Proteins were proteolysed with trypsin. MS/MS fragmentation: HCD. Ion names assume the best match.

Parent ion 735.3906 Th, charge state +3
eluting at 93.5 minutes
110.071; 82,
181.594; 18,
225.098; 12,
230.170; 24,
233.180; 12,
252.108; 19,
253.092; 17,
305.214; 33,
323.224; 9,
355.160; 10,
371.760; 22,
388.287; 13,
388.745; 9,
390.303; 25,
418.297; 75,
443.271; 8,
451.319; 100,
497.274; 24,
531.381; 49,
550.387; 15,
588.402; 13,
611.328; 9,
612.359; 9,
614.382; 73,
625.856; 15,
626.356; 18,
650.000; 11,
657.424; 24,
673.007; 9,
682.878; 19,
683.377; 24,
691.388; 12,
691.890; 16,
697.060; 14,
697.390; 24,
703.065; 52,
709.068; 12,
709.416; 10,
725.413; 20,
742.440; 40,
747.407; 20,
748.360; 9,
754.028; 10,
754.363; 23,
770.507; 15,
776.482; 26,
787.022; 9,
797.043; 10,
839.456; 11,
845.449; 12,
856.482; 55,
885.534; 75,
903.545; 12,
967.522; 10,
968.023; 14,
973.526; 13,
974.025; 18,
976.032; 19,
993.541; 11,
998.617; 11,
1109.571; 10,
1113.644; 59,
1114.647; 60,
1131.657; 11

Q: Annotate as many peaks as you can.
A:
m/z 451.32: y1
m/z 614.38: y2
m/z 742.44: y3
m/z 856.48: y4
m/z 993.54: y5
m/z 497.27: y5++
m/z 611.33: y7++
m/z 418.30: b1
m/z 531.38: b2
m/z 588.40: b3
m/z 725.41: y3-NH3
m/z 839.46: y4-NH3
m/z 657.42: b4-H3PO4
m/z 770.51: b5-H3PO4
m/z 885.53: b6-H3PO4
m/z 998.62: b7-H3PO4
m/z 1113.64: b8-H3PO4
m/z 625.86: b9-H3PO4++
m/z 682.88: b10-H3PO4++
m/z 390.30: a1
m/z 225.10: internal DH-CO
m/z 252.11: internal HN
m/z 253.09: internal DH
m/z 110.07: immonium H
m/z 305.21: tag ion
m/z 626.36: b9-H3PO4++ iso1
m/z 683.38: b10-H3PO4++ iso1
m/z 1114.65: b8-H3PO4 iso1

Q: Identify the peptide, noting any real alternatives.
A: (tmtpro)-LLGS(ph)LDIDHNQYK(tmtpro)
Conf.: 99%

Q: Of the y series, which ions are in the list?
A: y1, y2, y3, y4, y5 and y7.

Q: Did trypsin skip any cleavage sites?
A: Missed cleavages: none.

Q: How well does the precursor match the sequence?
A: The mass error is -1.6 ppm, as the calculated m/z is 735.3918.

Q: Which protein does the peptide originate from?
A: Myosin-6 (Myh6, Q02566), residues 747 to 759 (other genes whose proteins hold it: 1).